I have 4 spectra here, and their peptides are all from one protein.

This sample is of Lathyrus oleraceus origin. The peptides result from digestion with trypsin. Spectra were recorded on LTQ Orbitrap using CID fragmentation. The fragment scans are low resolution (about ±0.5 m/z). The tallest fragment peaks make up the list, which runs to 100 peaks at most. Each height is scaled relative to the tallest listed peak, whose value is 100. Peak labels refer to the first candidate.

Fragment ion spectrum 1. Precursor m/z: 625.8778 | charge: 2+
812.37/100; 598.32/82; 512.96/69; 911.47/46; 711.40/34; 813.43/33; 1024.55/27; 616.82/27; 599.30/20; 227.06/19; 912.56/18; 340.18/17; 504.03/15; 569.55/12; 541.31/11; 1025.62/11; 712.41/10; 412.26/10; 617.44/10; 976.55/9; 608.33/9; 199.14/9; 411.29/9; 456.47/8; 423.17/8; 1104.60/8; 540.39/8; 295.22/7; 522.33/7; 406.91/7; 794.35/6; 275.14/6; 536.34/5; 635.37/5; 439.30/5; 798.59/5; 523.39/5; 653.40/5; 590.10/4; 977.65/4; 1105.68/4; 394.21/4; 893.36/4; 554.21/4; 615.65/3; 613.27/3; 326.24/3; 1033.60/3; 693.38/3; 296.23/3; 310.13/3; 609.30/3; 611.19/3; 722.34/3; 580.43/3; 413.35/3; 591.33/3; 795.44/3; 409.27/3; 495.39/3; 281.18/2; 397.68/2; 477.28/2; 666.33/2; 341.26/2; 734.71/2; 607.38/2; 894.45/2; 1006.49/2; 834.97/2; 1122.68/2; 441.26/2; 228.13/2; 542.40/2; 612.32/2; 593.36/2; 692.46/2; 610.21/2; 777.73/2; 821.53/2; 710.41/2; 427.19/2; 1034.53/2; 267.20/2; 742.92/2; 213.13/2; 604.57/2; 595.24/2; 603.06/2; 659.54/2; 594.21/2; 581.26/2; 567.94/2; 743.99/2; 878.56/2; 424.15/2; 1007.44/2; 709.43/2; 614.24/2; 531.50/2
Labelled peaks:
  275.14 y3
  412.26 y4
  541.31 y5
  598.32 y6
  711.40 y7
  812.37 y8
  911.47 y9
  456.47 y9 2+
  1024.55 y10
  512.96 y10 2+
  569.55 y11 2+
  227.06 b2
  340.18 b3
  439.30 b4
  540.39 b5
  653.40 b6
  976.55 b9
  1033.60 b10
  1104.60 b11
  394.21 y4-H2O
  693.38 y7-H2O
  794.35 y8-H2O
  893.36 y9-H2O
  1006.49 y10-H2O
  504.03 y10-H2O 2+
  522.33 b5-H2O
  635.37 b6-H2O
  692.46 b7-H2O
  199.14 a2
  411.29 a4
  616.82 precursor-H2O 2+
  413.35 y4 M+1
  542.40 y5 M+1
  599.30 y6 M+1
  712.41 y7 M+1
  813.43 y8 M+1
  912.56 y9 M+1
  977.65 b9 M+1
  1025.62 y10 M+1
  1034.53 b10 M+1
  1105.68 b11 M+1
Candidates:
#1 LLLVTLGEHGAK (confident, 99%)

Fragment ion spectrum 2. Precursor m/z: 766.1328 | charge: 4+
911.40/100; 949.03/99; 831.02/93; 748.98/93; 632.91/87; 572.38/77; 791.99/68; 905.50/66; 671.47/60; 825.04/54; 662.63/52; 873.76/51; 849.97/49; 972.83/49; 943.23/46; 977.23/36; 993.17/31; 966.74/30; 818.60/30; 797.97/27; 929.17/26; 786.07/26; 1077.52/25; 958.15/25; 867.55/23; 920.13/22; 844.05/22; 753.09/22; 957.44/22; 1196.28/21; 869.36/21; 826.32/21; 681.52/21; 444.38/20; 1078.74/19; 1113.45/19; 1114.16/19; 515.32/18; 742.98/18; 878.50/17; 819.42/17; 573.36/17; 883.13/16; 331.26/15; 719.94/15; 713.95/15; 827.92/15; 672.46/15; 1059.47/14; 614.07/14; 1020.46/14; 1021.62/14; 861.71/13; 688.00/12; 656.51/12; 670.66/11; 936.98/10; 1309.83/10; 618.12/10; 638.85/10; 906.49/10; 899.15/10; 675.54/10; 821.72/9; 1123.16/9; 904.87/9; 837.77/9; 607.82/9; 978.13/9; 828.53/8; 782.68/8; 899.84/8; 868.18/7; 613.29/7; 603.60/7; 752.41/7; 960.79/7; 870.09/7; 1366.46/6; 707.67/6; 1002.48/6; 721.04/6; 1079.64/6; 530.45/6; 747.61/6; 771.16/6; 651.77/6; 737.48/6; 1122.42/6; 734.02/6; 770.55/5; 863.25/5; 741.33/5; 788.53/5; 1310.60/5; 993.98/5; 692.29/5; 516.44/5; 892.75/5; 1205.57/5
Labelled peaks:
  331.26 y3
  444.38 y4
  515.32 y5
  572.38 y6
  671.47 y7
  818.60 y8
  905.50 y9
  1020.46 y10
  1077.52 y11
  1205.57 y13
  613.29 b11 2+
  770.55 b14 2+
  827.92 b15 2+
  878.50 b16 2+
  929.17 b17 2+
  957.44 b18 2+
  993.17 b19 2+
  662.63 b19 3+
  1122.42 b22 2+
  748.98 b22 3+
  1196.28 b23 2+
  831.02 b24 3+
  849.97 b25 3+
  1309.83 b26 2+
  873.76 b26 3+
  911.40 b27 3+
  972.83 b29 3+
  1002.48 y10-H2O
  920.13 b17-H2O 2+
  1113.45 b22-H2O 2+
  869.36 b16-H2O 2+ or y26 3+
  516.44 y5 M+1
  573.36 y6 M+1
  672.46 y7 M+1
  819.42 y8 M+1
  906.49 y9 M+1
Candidates:
#1 NFHGTVDAFHVNTVDTTGAGDSFVGALLAK (confident, 99%)

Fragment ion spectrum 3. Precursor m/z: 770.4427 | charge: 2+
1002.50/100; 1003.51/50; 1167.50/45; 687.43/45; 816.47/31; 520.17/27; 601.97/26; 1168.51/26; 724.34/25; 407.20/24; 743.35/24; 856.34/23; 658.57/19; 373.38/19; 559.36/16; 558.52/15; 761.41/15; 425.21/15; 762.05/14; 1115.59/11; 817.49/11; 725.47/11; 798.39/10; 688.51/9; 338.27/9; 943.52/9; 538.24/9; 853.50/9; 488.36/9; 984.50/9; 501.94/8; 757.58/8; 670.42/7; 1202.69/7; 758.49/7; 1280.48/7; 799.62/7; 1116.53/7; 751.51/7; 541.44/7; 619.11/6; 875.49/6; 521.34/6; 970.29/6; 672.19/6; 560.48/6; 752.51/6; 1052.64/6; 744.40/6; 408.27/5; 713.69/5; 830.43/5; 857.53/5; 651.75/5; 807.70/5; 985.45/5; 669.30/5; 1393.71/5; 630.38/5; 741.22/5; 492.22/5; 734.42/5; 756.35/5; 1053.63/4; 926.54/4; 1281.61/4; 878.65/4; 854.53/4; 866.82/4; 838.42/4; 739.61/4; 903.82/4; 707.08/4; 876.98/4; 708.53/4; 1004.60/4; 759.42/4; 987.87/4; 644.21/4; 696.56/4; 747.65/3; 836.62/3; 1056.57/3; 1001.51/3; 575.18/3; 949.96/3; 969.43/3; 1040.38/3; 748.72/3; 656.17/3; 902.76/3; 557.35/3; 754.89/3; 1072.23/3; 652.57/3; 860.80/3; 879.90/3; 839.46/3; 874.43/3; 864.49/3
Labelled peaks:
  373.38 y3
  488.36 y4
  559.36 y5
  687.43 y6
  816.47 y7
  1002.50 y8
  501.94 y8 2+
  1115.59 y9
  558.52 y9 2+
  1202.69 y10
  601.97 y10 2+
  658.57 y11 2+
  338.27 b3
  425.21 b4
  538.24 b5
  724.34 b6
  853.50 b7
  1052.64 b9
  1167.50 b10
  1393.71 b12
  670.42 y6-NH3
  798.39 y7-H2O
  984.50 y8-H2O
  407.20 b4-H2O
  520.17 b5-H2O
  761.41 precursor-H2O 2+
  560.48 y5 M+1
  688.51 y6 M+1
  725.47 b6 M+1
  817.49 y7 M+1
  854.53 b7 M+1
  1003.51 y8 M+1
  1053.63 b9 M+1
  1116.53 y9 M+1
  1168.51 b10 M+1
Candidates:
#1 [Gln->pyro-Glu]-QILSIWEKADLIK (confident, 99%)

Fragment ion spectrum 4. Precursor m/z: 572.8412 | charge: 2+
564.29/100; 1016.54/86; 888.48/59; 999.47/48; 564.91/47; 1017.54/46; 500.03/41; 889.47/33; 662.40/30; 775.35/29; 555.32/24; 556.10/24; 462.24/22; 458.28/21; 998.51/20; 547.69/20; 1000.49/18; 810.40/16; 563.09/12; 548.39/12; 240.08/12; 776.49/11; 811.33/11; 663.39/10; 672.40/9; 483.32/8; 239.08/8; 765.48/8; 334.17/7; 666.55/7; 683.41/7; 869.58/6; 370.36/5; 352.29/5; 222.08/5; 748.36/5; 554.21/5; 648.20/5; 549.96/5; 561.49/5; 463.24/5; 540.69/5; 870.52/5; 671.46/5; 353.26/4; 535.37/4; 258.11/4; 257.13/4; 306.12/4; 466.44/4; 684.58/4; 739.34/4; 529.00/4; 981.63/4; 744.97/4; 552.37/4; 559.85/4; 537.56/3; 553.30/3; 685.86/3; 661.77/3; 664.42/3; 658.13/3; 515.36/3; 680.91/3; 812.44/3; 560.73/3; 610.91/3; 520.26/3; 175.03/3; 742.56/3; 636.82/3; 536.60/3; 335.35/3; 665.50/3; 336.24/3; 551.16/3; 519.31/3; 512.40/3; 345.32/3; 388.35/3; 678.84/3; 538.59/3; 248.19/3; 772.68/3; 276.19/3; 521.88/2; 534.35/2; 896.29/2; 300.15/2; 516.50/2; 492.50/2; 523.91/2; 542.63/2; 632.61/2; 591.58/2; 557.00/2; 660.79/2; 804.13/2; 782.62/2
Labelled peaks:
  276.19 y2
  462.24 y3
  662.40 y5
  775.35 y6
  888.48 y7
  1016.54 y8
  257.13 b2
  483.32 b4
  683.41 b6
  869.58 b7
  998.51 b8
  258.11 y2-H2O
  239.08 b2-H2O
  240.08 b2-NH3
  352.29 b3-H2O
  552.37 b5-H2O
  500.03 b8 2+ or y8-H2O 2+
  564.29 precursor-H2O 2+
  463.24 y3 M+1
  663.39 y5 M+1
  684.58 b6 M+1
  776.49 y6 M+1
  889.47 y7 M+1
  1017.54 y8 M+1
Candidates:
#1 KQILSIWEK (confident, 99%)

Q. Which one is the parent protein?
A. fructokinase (KIW84_057973, A0A9D4X4P7, Pisum sativum).

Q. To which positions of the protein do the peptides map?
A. KQILSIWEK (191-199), QILSIWEKADLIK (192-204), LLLVTLGEHGAK (234-245), NFHGTVDAFHVNTVDTTGAGDSFVGALLAK (250-279).

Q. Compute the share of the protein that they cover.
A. That is 56 of 329 residues, so 17%.